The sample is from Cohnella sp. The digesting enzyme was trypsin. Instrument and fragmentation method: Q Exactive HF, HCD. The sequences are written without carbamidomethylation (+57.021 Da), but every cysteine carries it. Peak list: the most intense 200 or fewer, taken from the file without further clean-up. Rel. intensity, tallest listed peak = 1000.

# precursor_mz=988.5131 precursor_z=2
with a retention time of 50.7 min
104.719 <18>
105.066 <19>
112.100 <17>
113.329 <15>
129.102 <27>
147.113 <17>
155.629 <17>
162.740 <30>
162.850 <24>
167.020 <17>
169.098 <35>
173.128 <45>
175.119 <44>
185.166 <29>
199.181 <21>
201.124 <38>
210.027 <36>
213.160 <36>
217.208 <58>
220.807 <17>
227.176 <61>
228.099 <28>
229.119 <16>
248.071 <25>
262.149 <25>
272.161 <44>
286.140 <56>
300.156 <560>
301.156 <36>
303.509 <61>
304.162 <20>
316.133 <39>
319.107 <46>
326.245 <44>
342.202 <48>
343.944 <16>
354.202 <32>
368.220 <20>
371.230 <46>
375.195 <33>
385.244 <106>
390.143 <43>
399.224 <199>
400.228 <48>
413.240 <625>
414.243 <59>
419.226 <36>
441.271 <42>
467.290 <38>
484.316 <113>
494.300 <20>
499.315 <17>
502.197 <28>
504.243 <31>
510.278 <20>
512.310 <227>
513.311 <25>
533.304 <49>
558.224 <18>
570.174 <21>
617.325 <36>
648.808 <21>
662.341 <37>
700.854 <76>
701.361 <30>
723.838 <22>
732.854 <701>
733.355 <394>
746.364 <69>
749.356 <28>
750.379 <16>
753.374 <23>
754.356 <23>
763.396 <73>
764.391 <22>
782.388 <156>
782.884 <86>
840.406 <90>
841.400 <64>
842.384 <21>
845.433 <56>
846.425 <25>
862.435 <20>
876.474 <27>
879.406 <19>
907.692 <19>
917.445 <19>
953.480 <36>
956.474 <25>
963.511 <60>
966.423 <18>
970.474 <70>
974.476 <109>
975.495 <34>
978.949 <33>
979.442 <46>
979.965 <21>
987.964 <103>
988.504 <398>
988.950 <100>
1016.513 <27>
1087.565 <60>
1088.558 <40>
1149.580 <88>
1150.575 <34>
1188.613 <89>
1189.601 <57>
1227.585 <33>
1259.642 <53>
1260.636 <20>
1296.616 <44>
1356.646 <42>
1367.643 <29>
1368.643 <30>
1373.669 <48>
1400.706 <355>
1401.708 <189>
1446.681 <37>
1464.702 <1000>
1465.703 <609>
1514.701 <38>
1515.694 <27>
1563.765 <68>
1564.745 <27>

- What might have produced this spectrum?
  ADILVPAM(+15.99)GESITEGTISR
ID confidence: 99%

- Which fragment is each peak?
  y1 175.12
y2 262.15
y5 533.30
y6 662.34
y7 763.40
y8 876.47
y9 963.51
y11 1149.58
y12 1296.62
y12(2+) 648.81
y13 1367.64
y14 1464.70
y14(2+) 732.85
y15 1563.77
y15(2+) 782.39
b3 300.16
b4 413.24
b5 512.31
y7-NH3 746.36
y14-CH4SO 1400.71
y14-H2O 1446.68
y14-CH4SO(2+) 700.85
b5-H2O 494.30
a3 272.16
a4 385.24
a5 484.32
p(2+) 988.50
PA internal 169.10
SI-CO internal 173.13
LV-CO internal 185.17
IL-CO internal 199.18
SI internal 201.12
LV internal 213.16
IL internal 227.18
DI internal 229.12
PAM(+15.99) internal 316.13
ILV internal 326.25
DIL internal 342.20
DILV internal 441.27
PAM(+15.99)GE internal 502.20
b3 M+1 301.16
b4 M+1 414.24
b5 M+1 513.31
y14-CH4SO(2+) M+1 701.36
y14(2+) M+1 733.36
y15(2+) M+1 782.88
y11 M+1 1150.58
y13 M+1 1368.64
y14-CH4SO M+1 1401.71
y14 M+1 1465.70

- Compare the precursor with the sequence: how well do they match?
  Expected m/z 988.5039; deviation +9.3 ppm.

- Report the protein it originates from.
  Dihydrolipoyllysine-residue succinyltransferase component of 2-oxoglutarate dehydrogenase complex (odhB, A0ABT6TBZ3, Cohnella hashimotonis), residues 2 to 20.

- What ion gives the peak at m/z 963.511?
  The signal at m/z 963.511 is annotated y9: the last 9 residues (SITEGTISR), charge 1+.

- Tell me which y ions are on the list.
  y1, y2, y5, y6, y7, y8, y9, y11, y12, y13, y14 and y15.